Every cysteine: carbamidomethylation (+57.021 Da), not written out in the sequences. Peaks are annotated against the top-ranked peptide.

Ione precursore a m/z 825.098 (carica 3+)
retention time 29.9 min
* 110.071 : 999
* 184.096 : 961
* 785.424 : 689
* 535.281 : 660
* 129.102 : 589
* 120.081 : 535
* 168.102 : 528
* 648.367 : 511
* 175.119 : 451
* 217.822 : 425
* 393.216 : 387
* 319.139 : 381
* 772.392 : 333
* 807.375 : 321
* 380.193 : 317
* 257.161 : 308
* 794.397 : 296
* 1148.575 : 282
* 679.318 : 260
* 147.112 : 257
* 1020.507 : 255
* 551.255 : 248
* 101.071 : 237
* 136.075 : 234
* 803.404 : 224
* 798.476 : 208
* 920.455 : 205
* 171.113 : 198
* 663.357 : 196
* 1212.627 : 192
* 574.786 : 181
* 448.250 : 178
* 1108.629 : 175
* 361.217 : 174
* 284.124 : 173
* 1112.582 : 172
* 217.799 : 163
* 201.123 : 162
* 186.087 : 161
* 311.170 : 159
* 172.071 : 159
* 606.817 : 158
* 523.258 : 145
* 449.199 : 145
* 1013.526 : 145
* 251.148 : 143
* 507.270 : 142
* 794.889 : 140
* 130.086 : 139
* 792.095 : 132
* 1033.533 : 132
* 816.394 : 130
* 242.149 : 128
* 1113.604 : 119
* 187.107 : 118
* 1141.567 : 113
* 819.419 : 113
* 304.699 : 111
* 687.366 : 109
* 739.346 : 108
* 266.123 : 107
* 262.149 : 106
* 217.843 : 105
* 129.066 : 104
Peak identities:
a2	101.071
imm(H)	110.071
b2	129.066
y1	175.119
b3	186.087
internal SV	187.107
internal LS	201.123
internal QL	242.149
internal HL	251.148
y2	262.149
internal HQ	266.123
y3	361.217
y7^2+	393.216
y4	448.250
y8^2+	507.270
a6	523.258
y5	535.281
b6	551.255
b11^2+	574.786
y10^2+	606.817
y6	648.367
y11^2+	663.357
b7	679.318
y7	785.424
b8	807.375
p-NH3^3+	819.419
b9	920.455
y8	1013.526
b10	1033.533
b21-NH3^2+	1141.567
b11	1148.575
y10	1212.627
Peptide candidates:
1) AGGVEHQQLLDLAQK[+100.0160]HLSSVSR | probable, 90%
Modifications: succinylation on K15; Monoisotopic mass: 2472.2721 Da; Explained intensity: 50%; Source protein: Cytochrome b-c1 complex subunit 1, mitochondrial (Uqcrc1, Q9CZ13); Observed mass: 2472.272 Da; Residues the ladder does not order: A1-G2, V4-H6, A13-Q14

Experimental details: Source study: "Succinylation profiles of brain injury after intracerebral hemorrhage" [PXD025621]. organism=Mus musculus. Digestion enzyme: trypsin. Fragmentation: HCD; instrument: Q Exactive HF.